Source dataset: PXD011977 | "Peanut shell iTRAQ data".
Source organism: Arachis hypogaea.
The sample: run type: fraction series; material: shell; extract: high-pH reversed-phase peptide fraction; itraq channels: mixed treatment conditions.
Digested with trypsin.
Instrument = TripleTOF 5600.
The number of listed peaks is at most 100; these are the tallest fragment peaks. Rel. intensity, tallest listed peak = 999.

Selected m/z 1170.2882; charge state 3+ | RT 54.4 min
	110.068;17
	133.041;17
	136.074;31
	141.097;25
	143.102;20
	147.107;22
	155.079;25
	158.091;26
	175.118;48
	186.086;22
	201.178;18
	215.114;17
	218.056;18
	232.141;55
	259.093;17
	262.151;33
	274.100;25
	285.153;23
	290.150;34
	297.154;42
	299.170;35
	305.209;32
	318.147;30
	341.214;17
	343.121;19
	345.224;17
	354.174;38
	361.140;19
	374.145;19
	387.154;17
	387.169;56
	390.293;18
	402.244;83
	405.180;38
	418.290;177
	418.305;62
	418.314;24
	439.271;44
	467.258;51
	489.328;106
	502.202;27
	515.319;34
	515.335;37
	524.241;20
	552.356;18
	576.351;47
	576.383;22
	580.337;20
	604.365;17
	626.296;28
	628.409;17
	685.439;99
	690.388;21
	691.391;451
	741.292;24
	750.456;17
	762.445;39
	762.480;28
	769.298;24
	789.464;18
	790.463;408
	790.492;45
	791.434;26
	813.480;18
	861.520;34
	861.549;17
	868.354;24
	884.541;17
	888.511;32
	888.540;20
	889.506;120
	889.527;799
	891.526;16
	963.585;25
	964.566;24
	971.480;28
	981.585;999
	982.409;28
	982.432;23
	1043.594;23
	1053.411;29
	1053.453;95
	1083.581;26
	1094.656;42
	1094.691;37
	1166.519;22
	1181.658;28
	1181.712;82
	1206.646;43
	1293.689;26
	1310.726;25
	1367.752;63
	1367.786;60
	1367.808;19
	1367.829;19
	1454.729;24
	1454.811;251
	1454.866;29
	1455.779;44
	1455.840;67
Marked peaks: y10 at 981.585, b6 at 889.527, b4 at 691.391, b5 at 790.463, y15 at 1454.811, b1 at 418.290, b2 at 489.328, y7 at 685.439, y4 at 402.244, y12 at 1181.712, y14 at 1367.752, y2 at 232.141, internal PAQGL at 467.258, y1 at 175.118, b9 at 1206.646, y11 at 1094.656, internal PAQ at 297.154, internal PAQG at 354.174, y5 at 515.335, internal NAI at 299.170, cleaved tag at 305.209, imm(Y) at 136.074, y1-NH3 at 158.091, b10 at 1293.689, internal PG at 155.079, y13 at 1310.726, internal ASD at 274.100, y10-NH3 at 964.566, b8 at 1043.594, internal VNA at 285.153, internal NA at 186.086, internal C[+57.0215]VN at 374.145, y8 at 813.480, a1 at 390.293, internal GLLG at 341.214, y6 at 628.409, y3 at 345.224, y2-NH3 at 215.114, y9 at 884.541, imm(C(cam)) at 133.041
Proposed peptides:
#1 [+304.2054]-LASDVVPGYSFGC[+57.0215]VNAISGESIPAQGLLGLGR [almost certain]
Formula: C148[13C]7H250N41[15N]O48S; Precursor error: +2.5 ppm; Intensity explained: 70%; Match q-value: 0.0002; Protein: Peptidase A1 domain-containing protein (Ahy_A07g033407, A0A445C9G1)